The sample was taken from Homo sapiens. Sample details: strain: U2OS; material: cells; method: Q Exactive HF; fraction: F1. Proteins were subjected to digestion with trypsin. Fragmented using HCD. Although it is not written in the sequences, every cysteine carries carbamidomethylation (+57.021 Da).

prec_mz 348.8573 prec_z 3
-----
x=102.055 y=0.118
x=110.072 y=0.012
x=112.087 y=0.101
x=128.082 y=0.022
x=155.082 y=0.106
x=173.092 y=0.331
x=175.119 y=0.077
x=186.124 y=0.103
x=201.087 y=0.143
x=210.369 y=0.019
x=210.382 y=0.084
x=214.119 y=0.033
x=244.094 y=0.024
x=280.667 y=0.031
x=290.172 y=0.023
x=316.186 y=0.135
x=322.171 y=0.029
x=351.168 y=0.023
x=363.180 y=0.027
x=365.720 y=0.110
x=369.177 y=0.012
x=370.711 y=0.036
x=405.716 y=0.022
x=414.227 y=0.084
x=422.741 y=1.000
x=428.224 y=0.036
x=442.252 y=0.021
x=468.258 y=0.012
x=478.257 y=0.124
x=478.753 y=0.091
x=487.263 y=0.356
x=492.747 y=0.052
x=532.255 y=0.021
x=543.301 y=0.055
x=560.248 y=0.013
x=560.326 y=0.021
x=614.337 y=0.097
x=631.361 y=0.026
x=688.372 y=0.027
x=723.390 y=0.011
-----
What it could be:
1. AENVATQRR (0.99)
Calculated mass: 1043.5472 Da
Mass error: +2.7 ppm
Cleavages seen: 6 of 8
From protein: Zinc finger protein 106 (ZNF106, Q9H2Y7)
Location: 927-935
Taxon: Homo sapiens
Interpreted peaks: 102.06 -> immonium E, 112.09 -> immonium R-NH3, 173.09 -> a2, 175.12 -> y1, 186.12 -> int(NV-CO), 201.09 -> b2, 214.12 -> int(NV), 244.09 -> int(EN), 280.67 -> y4(2+), 316.19 -> y5(2+), 365.72 -> y6(2+), 414.23 -> y7-NH3(2+), 422.74 -> y7(2+), 442.25 -> y3-NH3, 478.26 -> y8-H2O(2+), 478.75 -> y8-NH3(2+), 487.26 -> y8(2+), 543.30 -> y4-NH3, 560.33 -> y4, 614.34 -> y5-NH3, 631.36 -> y5